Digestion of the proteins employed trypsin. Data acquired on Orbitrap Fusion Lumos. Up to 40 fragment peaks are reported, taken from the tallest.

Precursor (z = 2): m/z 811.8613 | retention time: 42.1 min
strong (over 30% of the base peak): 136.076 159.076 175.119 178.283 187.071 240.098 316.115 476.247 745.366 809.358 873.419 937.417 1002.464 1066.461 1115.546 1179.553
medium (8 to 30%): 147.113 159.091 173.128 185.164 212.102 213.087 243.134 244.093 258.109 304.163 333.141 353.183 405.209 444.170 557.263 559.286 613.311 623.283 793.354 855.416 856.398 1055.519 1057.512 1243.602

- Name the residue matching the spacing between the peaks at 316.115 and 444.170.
  The residue matching the gap of 128.055 is glutamine (Q), residue mass 128.059.

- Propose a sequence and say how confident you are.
  DAEQLEQWM[+15.9949]ATRE
Assignment confidence: secure

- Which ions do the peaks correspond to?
  a2 at 159.08 | W immonium at 159.09 | b2 at 187.07 | EQ-H2O internal at 240.10 | LE internal at 243.13 | EQ internal at 258.11 | y2 at 304.16 | b3 at 316.12 | y3 at 405.21 | b4 at 444.17 | y4 at 476.25 | b5 at 557.26 | y5-CH4SO at 559.29 | y5 at 623.28 | y6-CH4SO at 745.37 | y6 at 809.36 | y7-CH4SO at 873.42 | y7 at 937.42 | y8-CH4SO at 1002.46 | y8 at 1066.46 | y9-CH4SO at 1115.55 | y9 at 1179.55 | y10-CH4SO at 1243.60

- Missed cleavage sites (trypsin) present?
  Missed sites: 1, after R12.